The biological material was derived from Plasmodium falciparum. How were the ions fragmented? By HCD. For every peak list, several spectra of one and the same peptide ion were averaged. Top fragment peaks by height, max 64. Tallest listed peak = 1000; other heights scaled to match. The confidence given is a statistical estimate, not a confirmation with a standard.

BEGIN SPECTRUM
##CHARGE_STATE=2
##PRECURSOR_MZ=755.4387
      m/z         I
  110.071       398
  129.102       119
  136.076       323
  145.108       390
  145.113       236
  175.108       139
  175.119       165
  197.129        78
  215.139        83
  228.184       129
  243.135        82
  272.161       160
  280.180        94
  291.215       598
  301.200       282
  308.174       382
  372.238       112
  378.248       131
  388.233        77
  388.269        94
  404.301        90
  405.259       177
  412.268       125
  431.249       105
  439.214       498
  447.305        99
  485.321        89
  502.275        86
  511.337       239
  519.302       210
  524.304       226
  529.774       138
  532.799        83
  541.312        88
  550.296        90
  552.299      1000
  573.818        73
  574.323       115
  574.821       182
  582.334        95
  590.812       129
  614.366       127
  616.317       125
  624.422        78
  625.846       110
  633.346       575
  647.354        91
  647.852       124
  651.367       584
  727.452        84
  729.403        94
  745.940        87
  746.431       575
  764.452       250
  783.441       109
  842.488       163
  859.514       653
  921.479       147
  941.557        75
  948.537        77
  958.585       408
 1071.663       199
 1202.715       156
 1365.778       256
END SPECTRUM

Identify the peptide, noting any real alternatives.
[+144.1021]-YMLVLINNNK[+144.1021]
Reliability: almost certain, 99%
Competing matches: none

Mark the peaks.
ion	m/z
Y immonium	136.076
intact tag	145.108
a1	280.180
y1	291.215
b1	308.174
y2-NH3	388.233
y2	405.259
b2	439.214
y3-NH3	502.275
y3	519.302
a3	524.304
b3	552.299
y4-NH3	616.317
y4	633.346
b4	651.367
y5-NH3	729.403
y5	746.431
b5	764.452
y6-NH3	842.488
y6	859.514
y7-NH3	941.557
y7	958.585
y8	1071.663
y9	1202.715

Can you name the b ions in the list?
b1, b2, b3, b4 and b5.

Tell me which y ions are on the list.
y1, y2, y3, y4, y5, y6, y7, y8 and y9.